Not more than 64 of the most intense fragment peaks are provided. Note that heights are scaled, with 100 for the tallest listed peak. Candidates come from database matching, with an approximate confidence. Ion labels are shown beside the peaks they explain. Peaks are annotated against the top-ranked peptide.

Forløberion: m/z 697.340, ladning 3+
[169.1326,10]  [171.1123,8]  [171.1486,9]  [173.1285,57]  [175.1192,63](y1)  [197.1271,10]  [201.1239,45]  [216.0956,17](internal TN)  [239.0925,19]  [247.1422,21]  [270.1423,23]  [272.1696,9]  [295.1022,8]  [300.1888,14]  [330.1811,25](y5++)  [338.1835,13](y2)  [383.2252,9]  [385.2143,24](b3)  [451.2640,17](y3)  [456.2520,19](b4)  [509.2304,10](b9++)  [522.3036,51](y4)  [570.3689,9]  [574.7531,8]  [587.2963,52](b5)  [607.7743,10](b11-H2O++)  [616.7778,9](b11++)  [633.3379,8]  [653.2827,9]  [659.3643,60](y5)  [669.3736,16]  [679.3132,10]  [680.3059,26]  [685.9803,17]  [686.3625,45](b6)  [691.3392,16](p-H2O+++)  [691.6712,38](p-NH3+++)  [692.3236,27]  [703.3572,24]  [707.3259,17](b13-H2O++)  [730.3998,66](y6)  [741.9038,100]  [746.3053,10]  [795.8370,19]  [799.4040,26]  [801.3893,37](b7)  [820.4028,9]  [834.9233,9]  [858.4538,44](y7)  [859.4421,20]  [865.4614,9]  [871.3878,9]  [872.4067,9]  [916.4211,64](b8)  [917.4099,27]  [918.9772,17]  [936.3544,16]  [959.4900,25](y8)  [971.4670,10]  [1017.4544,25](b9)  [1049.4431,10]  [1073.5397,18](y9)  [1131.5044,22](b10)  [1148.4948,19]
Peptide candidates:
* RIDAMVDDTNTQAHALYR, probability 99%
Molecular formula: C87H140N28O30S
Matched intensity: 52%
Backbone bonds with an ion: 15 of 17
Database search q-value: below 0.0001
From protein: Acetyltransferase (FRAAL3908, Q0RIW4)
Location: 76-93
Precursor neutral mass: 2088.998 Da
Residues the ladder does not order: R1-D3

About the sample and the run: The sample analysed here came from Frankia alni ACN14a. Sample conditions: strain: ACN14a. The digest was prepared with trypsin. Source instrument: Q Exactive.